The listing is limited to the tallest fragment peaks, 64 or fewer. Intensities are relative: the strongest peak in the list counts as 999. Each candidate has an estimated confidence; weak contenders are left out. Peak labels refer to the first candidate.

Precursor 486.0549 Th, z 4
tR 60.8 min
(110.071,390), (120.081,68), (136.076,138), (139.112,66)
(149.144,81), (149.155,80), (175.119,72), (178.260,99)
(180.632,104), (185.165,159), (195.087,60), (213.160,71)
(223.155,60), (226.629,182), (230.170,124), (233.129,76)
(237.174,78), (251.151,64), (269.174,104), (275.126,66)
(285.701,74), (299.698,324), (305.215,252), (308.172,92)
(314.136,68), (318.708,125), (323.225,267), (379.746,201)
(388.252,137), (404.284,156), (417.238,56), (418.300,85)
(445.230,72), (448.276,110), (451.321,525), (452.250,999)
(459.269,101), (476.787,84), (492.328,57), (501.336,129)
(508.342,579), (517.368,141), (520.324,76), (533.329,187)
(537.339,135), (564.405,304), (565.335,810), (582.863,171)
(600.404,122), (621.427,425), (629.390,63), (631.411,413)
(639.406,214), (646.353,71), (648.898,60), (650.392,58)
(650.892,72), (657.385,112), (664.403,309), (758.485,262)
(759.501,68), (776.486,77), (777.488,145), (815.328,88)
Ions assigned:
m/z 451.321: y1 +K(+304.21)
m/z 508.342: y2 +G
m/z 621.427: y3 +L
m/z 758.485: y4 +H
m/z 379.746: y4++
m/z 448.276: y5++ +H
m/z 476.787: y6++ +G
m/z 533.329: y7++ +L
m/z 582.863: y8++ +V
m/z 639.406: y9++ +I
m/z 452.250: b1 +(+304.21)-M(+15.99)
m/z 565.335: b2 +I
m/z 664.403: b3 +V
m/z 777.488: b4 +I
m/z 501.336: b2-CH4SO
m/z 600.404: b3-CH4SO
m/z 537.339: a2
m/z 185.165: int IV-CO
m/z 195.087: int GH
m/z 213.160: int IV
m/z 223.155: int HL-CO
m/z 251.151: int HL
m/z 275.126: int HH
m/z 308.172: int LGH
m/z 445.230: int LGHH
m/z 110.071: immonium H
m/z 305.215: whole tag
Proposed sequence: (+304.21)-M(+15.99)IVIVLGHHLGK(+304.21)
Confidence: secure, 99%
PTMs: a TMTpro tag on the N-terminus, oxidation on M1 and a TMTpro tag on K12
Chemical formula: C77[13C]14H155N19[15N]4O20S
Precursor mass error: +0.7 ppm
Matched intensity: 61%
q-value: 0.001
Observed mass: 1940.190 Da
Peptide ends: one end was not made by the enzyme
Residues whose order the peaks leave open: none

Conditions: The biological source of the sample is Mus musculus. Sample conditions: material: heart. Protease: trypsin. How were the spectra acquired? On Orbitrap Fusion Lumos, using HCD.